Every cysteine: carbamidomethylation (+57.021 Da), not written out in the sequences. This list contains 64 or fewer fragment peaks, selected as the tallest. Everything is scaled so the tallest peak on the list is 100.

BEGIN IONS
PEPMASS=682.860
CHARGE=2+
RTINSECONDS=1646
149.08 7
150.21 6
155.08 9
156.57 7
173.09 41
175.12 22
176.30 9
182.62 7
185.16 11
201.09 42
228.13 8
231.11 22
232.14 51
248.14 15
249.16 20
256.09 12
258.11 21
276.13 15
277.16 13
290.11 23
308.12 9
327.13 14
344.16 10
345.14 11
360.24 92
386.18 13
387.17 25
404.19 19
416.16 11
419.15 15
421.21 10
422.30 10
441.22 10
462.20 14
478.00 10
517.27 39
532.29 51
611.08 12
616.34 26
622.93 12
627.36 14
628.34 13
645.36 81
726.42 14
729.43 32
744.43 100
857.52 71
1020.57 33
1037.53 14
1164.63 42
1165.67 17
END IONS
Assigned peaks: y3 (360.24); y5 (532.29); y6 (645.36); y7 (744.43); y8 (857.52); y9 (1020.57); y11 (1164.63); b2 (201.09); b3 (258.11); b4 (345.14); y6-H2O (627.36); y6-NH3 (628.34); y7-H2O (726.42); b4-H2O (327.13); a2 (173.09); internal-YL-CO (249.16); internal-YL (277.16); internal-GSY-H2O (290.11); internal-GSY (308.12); internal-GDGR (386.18); internal-GSYL (421.21)
Proposed sequence: AEGSYLVLGDGRK (0.99)
Mods: none; Chemical formula: C59H97N17O20; Bonds covered: 8 of 12; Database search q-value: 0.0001; Source protein: Aminotransferase YodT (MMYC01_200099, A0A150ASM3); Organism: Madurella mycetomatis; Measured neutral mass: 1363.705 Da

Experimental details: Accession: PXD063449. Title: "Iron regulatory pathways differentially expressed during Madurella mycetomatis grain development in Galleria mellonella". The sample derives from Madurella mycetomatis. Conditions of this sample: strain: MM55; material: mycelia; treatment: iron limitation; time: 7 days; medium: iron-deplete yeast nitrogen base with glucose and glutamine, pH 6.5; extract: SDS lysate, FASP tryptic digest. Proteolysis: trypsin. The spectra come from Q Exactive, and fragmentation was by HCD.